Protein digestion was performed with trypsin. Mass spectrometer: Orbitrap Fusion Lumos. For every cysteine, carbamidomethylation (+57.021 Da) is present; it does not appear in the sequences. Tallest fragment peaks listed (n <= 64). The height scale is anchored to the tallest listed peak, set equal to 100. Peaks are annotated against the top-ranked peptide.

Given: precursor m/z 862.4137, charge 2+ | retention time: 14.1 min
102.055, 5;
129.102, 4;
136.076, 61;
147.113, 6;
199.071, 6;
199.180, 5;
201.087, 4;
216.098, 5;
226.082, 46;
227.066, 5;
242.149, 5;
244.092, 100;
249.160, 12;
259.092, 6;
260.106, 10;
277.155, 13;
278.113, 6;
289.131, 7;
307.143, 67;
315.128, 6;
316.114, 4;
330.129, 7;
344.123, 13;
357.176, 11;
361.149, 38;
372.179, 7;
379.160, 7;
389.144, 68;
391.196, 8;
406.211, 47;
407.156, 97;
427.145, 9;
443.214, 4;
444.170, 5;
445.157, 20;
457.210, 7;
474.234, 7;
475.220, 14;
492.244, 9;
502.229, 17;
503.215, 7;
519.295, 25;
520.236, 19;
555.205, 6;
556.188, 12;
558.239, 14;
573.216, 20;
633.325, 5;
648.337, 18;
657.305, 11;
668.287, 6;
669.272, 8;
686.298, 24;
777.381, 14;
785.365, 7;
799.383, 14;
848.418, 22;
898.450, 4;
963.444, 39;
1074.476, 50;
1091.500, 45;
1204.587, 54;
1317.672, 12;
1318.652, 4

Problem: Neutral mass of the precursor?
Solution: It comes to 1722.813 Da, via (m/z − 1.00728) × 2.

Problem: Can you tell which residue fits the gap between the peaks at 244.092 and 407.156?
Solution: A gap of 163.064 fits tyrosine (Y), residue mass 163.063.

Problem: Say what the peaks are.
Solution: {"147.11": "y1", "307.14": "y2", "406.21": "y3", "519.30": "y4", "648.34": "y5", "777.38": "y6", "848.42": "y7", "963.44": "y8", "1091.50": "y9", "1204.59": "y10", "1317.67": "y11", "244.09": "b2", "407.16": "b3", "520.24": "b4", "633.33": "b5", "129.10": "y1-H2O", "289.13": "y2-H2O", "1074.48": "y9-NH3", "226.08": "b2-H2O", "227.07": "b2-NH3", "389.14": "b3-H2O", "502.23": "b4-H2O", "503.22": "b4-NH3", "102.06": "a1", "216.10": "a2", "379.16": "a3", "492.24": "a4", "201.09": "int. AE", "242.15": "int. IQ", "249.16": "int. YL-CO", "259.09": "int. EE", "260.11": "int. VC", "277.16": "int. YL", "278.11": "int. NY", "315.13": "int. QDA", "316.11": "int. DAE", "330.13": "int. AEE", "357.18": "int. IQD", "391.20": "int. NYL", "443.21": "int. AEEI", "444.17": "int. QDAE", "445.16": "int. DAEE", "136.08": "Y immonium"}

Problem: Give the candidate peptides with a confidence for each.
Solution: ENYLIQDAEEIVCK
Confidence in the match: very strong, 99%

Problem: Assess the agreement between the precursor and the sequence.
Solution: A theoretical m/z of 862.4140 puts the error at -0.4 ppm.